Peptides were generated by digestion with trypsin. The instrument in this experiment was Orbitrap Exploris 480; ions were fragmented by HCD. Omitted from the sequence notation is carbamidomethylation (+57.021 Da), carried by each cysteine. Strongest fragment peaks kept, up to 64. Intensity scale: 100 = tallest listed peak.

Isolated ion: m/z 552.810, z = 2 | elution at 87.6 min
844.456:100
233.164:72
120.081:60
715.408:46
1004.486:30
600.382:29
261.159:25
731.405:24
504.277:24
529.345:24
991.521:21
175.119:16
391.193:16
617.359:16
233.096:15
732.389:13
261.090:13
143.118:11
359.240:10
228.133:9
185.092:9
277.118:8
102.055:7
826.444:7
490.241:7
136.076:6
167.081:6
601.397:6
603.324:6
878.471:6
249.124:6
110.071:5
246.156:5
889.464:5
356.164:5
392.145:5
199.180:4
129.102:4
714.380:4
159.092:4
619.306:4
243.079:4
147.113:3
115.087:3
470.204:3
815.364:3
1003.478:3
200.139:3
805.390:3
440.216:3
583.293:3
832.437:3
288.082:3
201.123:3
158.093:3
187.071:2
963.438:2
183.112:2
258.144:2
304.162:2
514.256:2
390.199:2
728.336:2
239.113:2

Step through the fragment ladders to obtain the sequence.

From precursor m/z 552.810 and charge 2+, the neutral mass comes to 1103.605 Da.

The y-ion series, read from the C-terminus, with a start of 19.018 (water plus a proton):
y1 175.119: +156.101 = R
y2 246.156: +71.037 = A
y3 359.240: +113.084 = L/I
y5 529.345: +170.105 = a gap consistent with A + V, or G + L/I
y6 600.382: +71.037 = A
y7 715.408: +115.026 = D
y8 844.456: +129.048 = E
y9 991.521: +147.065 = F
MH+ exceeds the last y ion by 113.09, corresponding to L/I

In the b series, reading runs from the N-terminus and begins at a proton (1.007):
b2 261.159: +260.152 = a gap consistent with F + L/I
b3 390.199: +129.040 = E

What the steps support is LFEDA(170.105 Da)LAR; they leave the rest open. Leu and Ile weigh the same, so both are written L.

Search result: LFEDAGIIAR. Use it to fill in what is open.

GI weighs 170.106, for the gap of 170.105.
Peptide mass: 1103.598 Da (calculated).

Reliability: 0.90
Peak labels:
844.456: y8
233.164: a2
120.081: imm F
715.408: y7
600.382: y6
261.159: b2
529.345: y5
991.521: y9
175.119: y1
359.240: y3
277.118: FE internal
102.055: imm E
826.444: y8-H2O
249.124: FE-CO internal
246.156: y2
392.145: FED internal
158.093: y1-NH3
187.071: DA internal
390.199: b3